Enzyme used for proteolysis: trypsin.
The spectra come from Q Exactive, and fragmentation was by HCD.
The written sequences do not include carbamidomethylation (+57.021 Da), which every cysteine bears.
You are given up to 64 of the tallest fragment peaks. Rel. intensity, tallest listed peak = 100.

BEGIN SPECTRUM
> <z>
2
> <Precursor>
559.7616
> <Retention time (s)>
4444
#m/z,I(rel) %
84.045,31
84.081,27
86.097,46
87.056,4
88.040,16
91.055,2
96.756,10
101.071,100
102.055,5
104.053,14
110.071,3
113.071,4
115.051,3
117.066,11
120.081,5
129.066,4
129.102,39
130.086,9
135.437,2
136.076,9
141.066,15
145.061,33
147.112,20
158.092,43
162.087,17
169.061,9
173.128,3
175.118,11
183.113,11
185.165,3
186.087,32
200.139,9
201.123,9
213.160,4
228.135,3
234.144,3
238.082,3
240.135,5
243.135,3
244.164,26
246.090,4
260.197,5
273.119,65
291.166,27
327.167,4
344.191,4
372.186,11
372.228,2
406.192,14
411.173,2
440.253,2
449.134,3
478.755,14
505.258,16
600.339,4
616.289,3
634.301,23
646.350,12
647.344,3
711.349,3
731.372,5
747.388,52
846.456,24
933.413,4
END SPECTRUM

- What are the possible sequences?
  NASDMDLQPK
Assignment confidence: high, 99%

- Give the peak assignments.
  Imm-Q = 101.071 | b3 = 273.119 | Imm-L/I = 86.097 | a2 = 158.092 | y1-18 = 129.102 | b2 = 186.087 | Imm-Q-17 = 84.045 | Imm-K-17 = 84.081 | y2 = 244.164 | y1 = 147.112 | Imm-D = 88.040 | Imm-M = 104.053 | b2-17 = 169.061 | y1-17 = 130.086 | y6 = 731.372 | a1 = 87.056 | y5 = 600.339 | int SDMD = 449.134 | y3 = 372.228

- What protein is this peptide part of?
  Expressed protein (TRIADDRAFT_63551, B3RIK7, Trichoplax adhaerens), residues 59 to 68.

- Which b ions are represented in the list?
  b2 and b3.